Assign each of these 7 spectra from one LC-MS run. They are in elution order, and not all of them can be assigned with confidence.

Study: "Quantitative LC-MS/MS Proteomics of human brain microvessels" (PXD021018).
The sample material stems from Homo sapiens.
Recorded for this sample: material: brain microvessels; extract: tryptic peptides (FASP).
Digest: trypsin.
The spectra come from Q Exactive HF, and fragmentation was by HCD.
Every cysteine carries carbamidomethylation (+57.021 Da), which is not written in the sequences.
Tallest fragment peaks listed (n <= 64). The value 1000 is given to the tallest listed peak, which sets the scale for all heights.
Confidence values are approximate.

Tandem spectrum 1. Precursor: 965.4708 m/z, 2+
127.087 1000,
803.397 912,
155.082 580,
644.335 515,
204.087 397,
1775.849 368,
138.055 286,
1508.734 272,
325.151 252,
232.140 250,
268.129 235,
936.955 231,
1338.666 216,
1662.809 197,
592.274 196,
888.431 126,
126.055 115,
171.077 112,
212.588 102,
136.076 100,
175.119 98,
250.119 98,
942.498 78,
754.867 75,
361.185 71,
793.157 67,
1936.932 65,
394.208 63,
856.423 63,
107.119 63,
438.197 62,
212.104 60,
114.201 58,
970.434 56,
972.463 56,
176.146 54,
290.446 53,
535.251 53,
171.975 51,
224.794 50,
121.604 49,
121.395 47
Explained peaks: 175.119 -> y1 +R, 232.140 -> y2 +G, 361.185 -> y3 +E, 644.335 -> y6 +P[Oxidation]GL, 942.498 -> y9 +QGL, 1338.666 -> y13, 1508.734 -> y15 +P[Oxidation]G, 754.867 -> y15²⁺, 803.397 -> y16²⁺ +P, 1662.809 -> y17 +G, 1775.849 -> y18 +P[Oxidation], 888.431 -> y18²⁺, 936.955 -> y19²⁺ +P, 155.082 -> b2 +GP, 268.129 -> b3 +P[Oxidation], 325.151 -> b4 +G, 535.251 -> b6 +PP[Oxidation], 592.274 -> b7 +G, 250.119 -> b3-H2O, 970.434 -> b11-H2O, 127.087 -> a2, 171.077 -> P[Oxidation]G internal, 438.197 -> P[Oxidation]GPP[Oxidation]G internal
Match: GPP[Oxidation]GPP[Oxidation]GPP[Oxidation]GEQGLP[Oxidation]GLEGR (prob. 0.70)

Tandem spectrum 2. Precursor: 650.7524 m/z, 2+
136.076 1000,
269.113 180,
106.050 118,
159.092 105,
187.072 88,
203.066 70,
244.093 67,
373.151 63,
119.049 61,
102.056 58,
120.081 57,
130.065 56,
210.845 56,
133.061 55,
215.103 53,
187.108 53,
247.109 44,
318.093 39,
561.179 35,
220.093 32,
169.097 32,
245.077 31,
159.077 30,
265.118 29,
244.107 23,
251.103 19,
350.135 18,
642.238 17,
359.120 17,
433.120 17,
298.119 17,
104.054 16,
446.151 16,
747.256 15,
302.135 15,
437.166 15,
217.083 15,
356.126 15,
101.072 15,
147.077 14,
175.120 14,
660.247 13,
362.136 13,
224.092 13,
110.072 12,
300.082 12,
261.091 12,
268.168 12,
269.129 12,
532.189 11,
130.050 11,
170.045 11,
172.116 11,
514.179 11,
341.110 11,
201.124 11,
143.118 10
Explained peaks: 106.050 -> y1 +S, 269.113 -> y2 +Y, 215.103 -> b2 +VD, 302.135 -> b3 +S, 532.189 -> b5 +DD, 660.247 -> b6 +Q, 251.103 -> y2-H2O, 437.166 -> y4-H2O, 514.179 -> b5-H2O, 187.108 -> a2, 642.238 -> parent-NH3²⁺, 159.077 -> GE-CO internal, 187.072 -> GE internal, 203.066 -> DS internal, 244.093 -> DQ internal, 244.107 -> WG internal, 300.082 -> DSD-H2O internal, 318.093 -> DSD internal, 350.135 -> GEY internal, 359.120 -> DDQ internal, 373.151 -> WGE internal, 433.120 -> DSDD internal, 446.151 -> SDDQ internal, 101.072 -> Q immonium, 102.056 -> E immonium, 136.076 -> Y immonium, 159.092 -> W immonium
Match: VDSDDQWGEYS (prob. 0.99)
Intensity explained: 75%; Protein's organism: Homo sapiens; Cleavage: one end was not made by the enzyme; Stretches of unproven order: V1-D2, W7-E9

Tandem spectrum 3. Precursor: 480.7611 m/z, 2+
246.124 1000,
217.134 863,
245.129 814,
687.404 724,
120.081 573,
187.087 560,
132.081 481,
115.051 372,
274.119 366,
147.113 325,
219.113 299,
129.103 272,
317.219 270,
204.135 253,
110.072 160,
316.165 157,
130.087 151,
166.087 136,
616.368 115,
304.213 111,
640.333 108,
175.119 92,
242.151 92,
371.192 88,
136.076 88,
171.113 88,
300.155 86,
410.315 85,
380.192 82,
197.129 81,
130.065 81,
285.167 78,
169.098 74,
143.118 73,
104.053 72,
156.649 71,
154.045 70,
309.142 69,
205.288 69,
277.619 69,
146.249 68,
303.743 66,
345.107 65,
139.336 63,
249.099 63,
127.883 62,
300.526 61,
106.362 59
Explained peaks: 147.113 -> y1 +K, 204.135 -> y2 +G, 317.219 -> y3 +L, 616.368 -> y6 +GLE, 687.404 -> y7 +A, 274.119 -> b2 +SW, 129.103 -> y1-H2O, 130.087 -> y1-NH3, 246.124 -> a2, 242.151 -> AGL internal, 300.155 -> GLE internal, 371.192 -> AGLE internal
Match: SWAGLELGK (prob. 0.99)
Intensity explained: 37%; Protein's organism: Homo sapiens; Stretches of unproven order: S1-W2, G4-E6

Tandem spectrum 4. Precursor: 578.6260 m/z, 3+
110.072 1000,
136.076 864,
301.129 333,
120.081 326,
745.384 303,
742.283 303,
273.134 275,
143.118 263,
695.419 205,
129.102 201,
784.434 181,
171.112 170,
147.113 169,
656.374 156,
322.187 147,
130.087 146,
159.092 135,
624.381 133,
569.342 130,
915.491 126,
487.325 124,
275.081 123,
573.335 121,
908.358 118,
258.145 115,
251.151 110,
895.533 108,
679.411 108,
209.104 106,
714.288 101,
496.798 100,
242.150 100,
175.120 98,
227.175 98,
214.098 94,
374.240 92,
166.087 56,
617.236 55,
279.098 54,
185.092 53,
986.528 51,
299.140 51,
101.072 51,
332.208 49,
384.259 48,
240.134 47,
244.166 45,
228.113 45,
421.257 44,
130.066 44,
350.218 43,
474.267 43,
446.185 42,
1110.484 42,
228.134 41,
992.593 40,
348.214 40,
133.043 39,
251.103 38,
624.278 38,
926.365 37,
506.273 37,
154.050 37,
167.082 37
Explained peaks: 147.113 -> y1 +K, 374.240 -> y3 +VQ, 487.325 -> y4 +L, 244.166 -> y4²⁺, 624.381 -> y5 +H, 695.419 -> y6 +A, 348.214 -> y6²⁺, 895.533 -> y8 +SI, 992.593 -> y9 +P, 496.798 -> y9²⁺, 301.129 -> b2 +HY, 742.283 -> b5 +YDY, 926.365 -> b7 +PS, 1110.484 -> b9 +IA, 624.278 -> b10²⁺ +H, 129.102 -> y1-H2O, 130.087 -> y1-NH3, 258.145 -> y2-NH3, 446.185 -> b3-H2O, 908.358 -> b7-H2O, 273.134 -> a2, 714.288 -> a5, 167.082 -> PS-H2O internal, 185.092 -> PS internal, 209.104 -> AH internal, 228.134 -> VQ internal, 251.103 -> YD-CO internal, 251.151 -> HL internal, 279.098 -> YD internal, 322.187 -> IAH internal, 350.218 -> HLV internal, 421.257 -> AHLV internal, 506.273 -> PSIAH internal, 101.072 -> Q immonium, 110.072 -> H immonium, 136.076 -> Y immonium
Match: HYYDYPSIAHLVQK (prob. 0.99)
Intensity explained: 64%; Protein's organism: Homo sapiens; Cleavage: one end was not made by the enzyme; Stretches of unproven order: H1-Y2, Y3-Y5, V12-Q13

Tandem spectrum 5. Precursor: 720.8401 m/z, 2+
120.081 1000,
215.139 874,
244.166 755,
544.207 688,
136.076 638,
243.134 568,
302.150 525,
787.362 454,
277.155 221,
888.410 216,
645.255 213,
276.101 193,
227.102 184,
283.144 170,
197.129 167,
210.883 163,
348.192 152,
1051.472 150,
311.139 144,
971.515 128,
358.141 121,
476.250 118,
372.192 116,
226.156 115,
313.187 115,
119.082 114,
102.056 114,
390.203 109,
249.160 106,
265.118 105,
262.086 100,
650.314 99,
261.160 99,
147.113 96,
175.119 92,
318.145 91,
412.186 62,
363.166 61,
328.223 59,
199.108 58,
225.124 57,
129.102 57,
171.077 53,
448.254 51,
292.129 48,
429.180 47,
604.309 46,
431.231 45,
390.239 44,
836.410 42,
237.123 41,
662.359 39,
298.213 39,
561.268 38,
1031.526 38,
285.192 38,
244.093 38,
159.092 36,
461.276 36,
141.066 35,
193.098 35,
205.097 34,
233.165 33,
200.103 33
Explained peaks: 147.113 -> y1 +K, 244.166 -> y2 +P, 561.268 -> y5 +MAD, 787.362 -> y7 +PE, 888.410 -> y8 +T, 1051.472 -> y9 +Y, 243.134 -> b2 +EL, 390.203 -> b3 +F, 129.102 -> y1-H2O, 226.156 -> y2-H2O, 225.124 -> b2-H2O, 372.192 -> b3-H2O, 102.056 -> a1, 215.139 -> a2, 199.108 -> TP internal, 227.102 -> PE internal, 233.165 -> LF-CO internal, 237.123 -> YT-CO internal, 261.160 -> LF internal, 265.118 -> YT internal, 283.144 -> FY-CO internal, 311.139 -> FY internal, 358.141 -> PEM internal, 412.186 -> FYT internal, 429.180 -> PEMA internal, 544.207 -> PEMAD internal, 120.081 -> F immonium, 136.076 -> Y immonium
Match: ELFYTPEMADPK (prob. 0.99)
Intensity explained: 67%; Protein's organism: Homo sapiens; Cleavage: one end was not made by the enzyme; Stretches of unproven order: E1-L2, P6-E7, M8-D10

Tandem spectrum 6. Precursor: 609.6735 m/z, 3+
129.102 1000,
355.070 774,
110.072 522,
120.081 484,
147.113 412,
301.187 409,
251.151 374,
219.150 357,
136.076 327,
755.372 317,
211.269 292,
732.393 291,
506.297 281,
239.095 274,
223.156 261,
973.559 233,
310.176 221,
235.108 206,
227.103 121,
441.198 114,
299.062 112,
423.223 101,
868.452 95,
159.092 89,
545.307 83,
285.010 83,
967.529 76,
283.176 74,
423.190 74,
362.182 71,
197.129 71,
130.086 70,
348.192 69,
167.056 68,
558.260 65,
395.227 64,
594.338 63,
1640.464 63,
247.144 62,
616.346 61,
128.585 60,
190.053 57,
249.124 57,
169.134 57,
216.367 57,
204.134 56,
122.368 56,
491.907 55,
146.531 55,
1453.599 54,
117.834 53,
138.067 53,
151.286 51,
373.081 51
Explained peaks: 147.113 -> y1 +K, 310.176 -> y2 +Y, 506.297 -> y4 +PV, 732.393 -> y6 +PE, 594.338 -> y10²⁺, 251.151 -> b2 +HL, 755.372 -> b6, 868.452 -> b7 +L, 967.529 -> b8 +V, 129.102 -> y1-H2O, 130.086 -> y1-NH3, 362.182 -> b3-H2O, 223.156 -> a2, 169.134 -> PV-CO internal, 197.129 -> PV internal, 227.103 -> PE internal, 423.223 -> PEPV internal, 110.072 -> H immonium, 120.081 -> F immonium, 136.076 -> Y immonium
Match: HLEFLDLVKPEPVYK (prob. 0.99)
Intensity explained: 55%; Protein's organism: Homo sapiens; Cleavage: one end was not made by the enzyme; Stretches of unproven order: H1-L2, E3-L5, P10-E11, P12-V13

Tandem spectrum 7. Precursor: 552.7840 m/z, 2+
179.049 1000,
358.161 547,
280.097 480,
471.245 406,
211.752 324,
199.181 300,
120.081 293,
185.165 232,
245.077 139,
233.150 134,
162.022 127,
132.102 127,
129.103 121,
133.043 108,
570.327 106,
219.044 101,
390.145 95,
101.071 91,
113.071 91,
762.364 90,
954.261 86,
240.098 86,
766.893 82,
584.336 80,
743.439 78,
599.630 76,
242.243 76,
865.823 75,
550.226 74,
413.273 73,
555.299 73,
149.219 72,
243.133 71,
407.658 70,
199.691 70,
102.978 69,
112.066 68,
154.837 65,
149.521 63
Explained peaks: 179.049 -> y1 +C, 280.097 -> y2 +T, 471.245 -> b4, 584.336 -> b5 +L, 390.145 -> y3-H2O, 199.181 -> a2, 358.161 -> LDE internal, 101.071 -> Q immonium, 133.043 -> C(cam) immonium
Match: ILDELLQTC (prob. 0.99)
Intensity explained: 49%; Protein's organism: Homo sapiens; Cleavage: one end was not made by the enzyme; Stretches of unproven order: I1-E4, L6-Q7